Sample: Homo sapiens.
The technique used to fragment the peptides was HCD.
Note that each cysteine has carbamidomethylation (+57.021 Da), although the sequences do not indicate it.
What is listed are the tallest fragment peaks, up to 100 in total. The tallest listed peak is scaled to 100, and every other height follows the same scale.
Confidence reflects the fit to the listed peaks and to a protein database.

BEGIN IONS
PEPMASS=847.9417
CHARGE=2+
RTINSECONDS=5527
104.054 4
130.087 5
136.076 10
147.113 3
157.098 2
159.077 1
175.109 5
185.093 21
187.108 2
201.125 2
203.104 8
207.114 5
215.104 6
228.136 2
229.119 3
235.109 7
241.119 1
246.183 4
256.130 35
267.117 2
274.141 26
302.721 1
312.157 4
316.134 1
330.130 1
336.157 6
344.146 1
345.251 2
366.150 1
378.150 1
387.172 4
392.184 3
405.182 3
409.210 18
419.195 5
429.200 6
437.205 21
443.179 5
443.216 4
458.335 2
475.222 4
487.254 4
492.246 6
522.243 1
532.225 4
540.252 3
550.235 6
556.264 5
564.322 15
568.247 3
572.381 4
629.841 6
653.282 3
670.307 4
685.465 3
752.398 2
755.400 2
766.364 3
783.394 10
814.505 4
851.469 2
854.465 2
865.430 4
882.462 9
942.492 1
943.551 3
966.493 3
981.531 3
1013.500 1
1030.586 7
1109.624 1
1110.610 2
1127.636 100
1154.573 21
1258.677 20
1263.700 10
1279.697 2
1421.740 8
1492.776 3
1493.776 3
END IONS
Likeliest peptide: TTAYMPSEEINLVVK (confidence 0.99)
PTMs: none
Calculated monoisotopic mass: 1693.8597 Da
Matched intensity: 74%
Bonds covered: 13 of 14
Taxon: Homo sapiens
Observed mass: 1693.869 Da
Peak assignments: 104.054 (imm M); 130.087 (y(1)-NH3); 136.076 (imm Y); 147.113 (y(1)); 175.109 (a(2)); 185.093 (b(2)-H2O); 203.104 (b(2)); 207.114 (internal-AY-CO); 228.136 (internal-IN); 235.109 (internal-AY); 246.183 (y(2)); 256.130 (b(3)-H2O); 274.141 (b(3)); 316.134 (internal-MPS); 336.157 (internal-TAY); 345.251 (y(3)); 366.150 (internal-AYM); 409.210 (a(4)); 419.195 (b(4)-H2O); 437.205 (b(4)); 443.179 (internal-PSEE); 458.335 (y(4)); 540.252 (a(5)); 550.235 (b(5)-H2O); 556.264 (internal-PSEEI); 564.322 (y(10)++); 568.247 (b(5)); 572.381 (y(5)); 629.841 (y(11)++); 670.307 (internal-PSEEIN); 685.465 (y(6)); 814.505 (y(7)); 943.551 (y(8)); 1030.586 (y(9)); 1109.624 (y(10)-H2O); 1110.610 (y(10)-NH3); 1127.636 (y(10)); 1258.677 (y(11)); 1421.740 (y(12)); 1492.776 (y(13)); 1493.776 (y(13) 13C)